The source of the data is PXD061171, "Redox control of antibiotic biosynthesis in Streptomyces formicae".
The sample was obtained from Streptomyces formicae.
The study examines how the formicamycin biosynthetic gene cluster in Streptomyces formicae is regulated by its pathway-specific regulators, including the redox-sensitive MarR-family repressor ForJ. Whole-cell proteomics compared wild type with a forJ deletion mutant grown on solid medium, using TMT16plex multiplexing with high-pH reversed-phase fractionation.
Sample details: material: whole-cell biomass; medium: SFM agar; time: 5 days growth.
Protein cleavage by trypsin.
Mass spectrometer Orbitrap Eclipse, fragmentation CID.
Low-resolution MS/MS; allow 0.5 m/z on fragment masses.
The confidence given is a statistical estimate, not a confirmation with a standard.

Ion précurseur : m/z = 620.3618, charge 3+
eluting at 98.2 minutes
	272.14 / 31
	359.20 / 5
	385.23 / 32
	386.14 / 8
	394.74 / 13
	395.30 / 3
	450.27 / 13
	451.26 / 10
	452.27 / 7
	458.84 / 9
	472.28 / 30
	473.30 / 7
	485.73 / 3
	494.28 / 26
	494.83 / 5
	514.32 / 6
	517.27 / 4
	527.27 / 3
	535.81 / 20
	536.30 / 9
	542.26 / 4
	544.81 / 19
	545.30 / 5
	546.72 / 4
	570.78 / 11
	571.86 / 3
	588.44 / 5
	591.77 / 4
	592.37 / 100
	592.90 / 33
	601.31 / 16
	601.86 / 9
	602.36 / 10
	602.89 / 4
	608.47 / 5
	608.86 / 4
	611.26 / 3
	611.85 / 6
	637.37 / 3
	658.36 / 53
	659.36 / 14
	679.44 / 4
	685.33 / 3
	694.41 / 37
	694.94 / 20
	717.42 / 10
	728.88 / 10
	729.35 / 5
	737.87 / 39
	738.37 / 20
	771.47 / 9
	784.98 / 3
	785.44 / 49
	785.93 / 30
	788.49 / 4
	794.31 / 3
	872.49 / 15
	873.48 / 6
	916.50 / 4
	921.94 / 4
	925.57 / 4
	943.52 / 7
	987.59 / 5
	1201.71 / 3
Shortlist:
1. (tmtpro)-LVAEAQATLWSLPR	99%
Molecular formula: C79[13C]7H140N20[15N]2O23
Precursor error: -0.1 ppm
Share of listed intensity explained: 70%
Backbone bonds with an ion: 11 of 13
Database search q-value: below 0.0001
Protein's organism: Streptomyces formicae
Observed mass: 1858.064 Da
Order not shown by the fragments: L1-V2, P13-R14
Identified fragments: 272.14 y(2) | 385.23 y(3) | 472.28 y(4) | 658.36 y(5) | 771.47 y(6) | 872.49 y(7) | 943.52 y(8) | 536.30 y(9)²⁺ | 517.27 b(2) | 588.44 b(3) | 717.42 b(4) | 788.49 b(5) | 394.74 b(5)²⁺ | 916.50 b(6) | 458.84 b(6)²⁺ | 987.59 b(7) | 494.28 b(7)²⁺ | 544.81 b(8)²⁺ | 1201.71 b(9) | 601.31 b(9)²⁺ | 694.41 b(10)²⁺ | 737.87 b(11)²⁺ | 527.27 y(9)-H2O²⁺ | 535.81 b(8)-H2O²⁺ | 592.37 b(9)-H2O²⁺ | 685.33 b(10)-H2O²⁺ | 728.88 b(11)-H2O²⁺ | 785.44 b(12)-H2O²⁺ | 386.14 y(3) 13C | 473.30 y(4) 13C | 659.36 y(5) 13C | 873.48 y(7) 13C